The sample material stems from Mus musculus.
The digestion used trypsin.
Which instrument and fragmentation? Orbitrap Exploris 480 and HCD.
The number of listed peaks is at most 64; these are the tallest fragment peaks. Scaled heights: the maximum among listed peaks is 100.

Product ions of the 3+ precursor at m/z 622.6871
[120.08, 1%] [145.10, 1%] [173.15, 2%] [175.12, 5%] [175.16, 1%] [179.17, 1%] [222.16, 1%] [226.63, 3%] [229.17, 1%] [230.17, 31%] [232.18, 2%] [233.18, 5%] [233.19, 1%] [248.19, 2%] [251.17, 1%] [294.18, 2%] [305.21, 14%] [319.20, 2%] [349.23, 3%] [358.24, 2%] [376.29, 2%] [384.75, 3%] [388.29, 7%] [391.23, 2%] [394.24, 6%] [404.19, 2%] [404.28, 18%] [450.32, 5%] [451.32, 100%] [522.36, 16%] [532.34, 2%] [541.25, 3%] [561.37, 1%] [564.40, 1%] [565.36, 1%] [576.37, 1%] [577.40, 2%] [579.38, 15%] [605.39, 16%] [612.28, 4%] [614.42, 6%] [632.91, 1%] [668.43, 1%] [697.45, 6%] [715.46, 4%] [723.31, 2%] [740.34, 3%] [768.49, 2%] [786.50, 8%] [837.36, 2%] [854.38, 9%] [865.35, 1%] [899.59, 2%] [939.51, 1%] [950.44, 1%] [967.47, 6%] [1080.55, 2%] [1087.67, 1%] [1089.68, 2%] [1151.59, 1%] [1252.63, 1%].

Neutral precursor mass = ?
Subtract 1.00728 from the m/z and multiply the result by 3: 1865.039 Da.

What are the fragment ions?
175.12 → y1 +R
404.19 → y3 +ND
541.25 → y4 +H
612.28 → y5 +A
740.34 → y6 +Q
854.38 → y7 +N
967.47 → y8 +L
1080.55 → y9 +L
1151.59 → y10 +A
1252.63 → y11 +T
404.28 → b1 +[+304.2071]-V
614.42 → b3 +PL
715.46 → b4 +T
786.50 → b5 +A
899.59 → b6 +L
723.31 → y6-NH3
837.36 → y7-NH3
950.44 → y8-NH3
697.45 → b4-H2O
768.49 → b5-H2O
376.29 → a1
305.21 → tag ion

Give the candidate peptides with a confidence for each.
[+304.2071]-VPLTALLNQAHNDR, confident, 99%

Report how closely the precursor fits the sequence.
The expected m/z is 622.6887, making the error -2.6 ppm.

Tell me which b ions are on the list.
b1, b3, b4, b5 and b6.

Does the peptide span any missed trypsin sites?
The peptide contains none.